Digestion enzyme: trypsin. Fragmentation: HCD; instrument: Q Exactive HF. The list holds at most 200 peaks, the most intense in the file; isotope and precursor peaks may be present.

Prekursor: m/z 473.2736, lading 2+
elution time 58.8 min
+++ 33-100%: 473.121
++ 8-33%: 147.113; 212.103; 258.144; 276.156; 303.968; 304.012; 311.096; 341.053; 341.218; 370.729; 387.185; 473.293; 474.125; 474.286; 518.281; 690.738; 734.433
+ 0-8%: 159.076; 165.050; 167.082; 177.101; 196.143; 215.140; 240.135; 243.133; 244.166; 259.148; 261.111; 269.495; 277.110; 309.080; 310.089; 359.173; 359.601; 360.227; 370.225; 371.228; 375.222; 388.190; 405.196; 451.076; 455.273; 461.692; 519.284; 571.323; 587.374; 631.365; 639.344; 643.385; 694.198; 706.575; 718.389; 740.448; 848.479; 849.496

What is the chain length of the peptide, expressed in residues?
Number of residues: 8.

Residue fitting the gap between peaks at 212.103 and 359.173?
Spacing 147.070 -> phenylalanine (F), residue mass 147.068.

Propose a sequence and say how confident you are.
PNFLVVEK
Assignment confidence: 99%

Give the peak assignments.
147.113 is y1, 212.103 is b2, 258.144 is y2-H2O, 259.148 is y2-H2O+i, 276.156 is y2, 359.173 is b3, 360.227 is int FLV, 375.222 is y3, 571.323 is b5, 587.374 is y5, 734.433 is y6, 848.479 is y7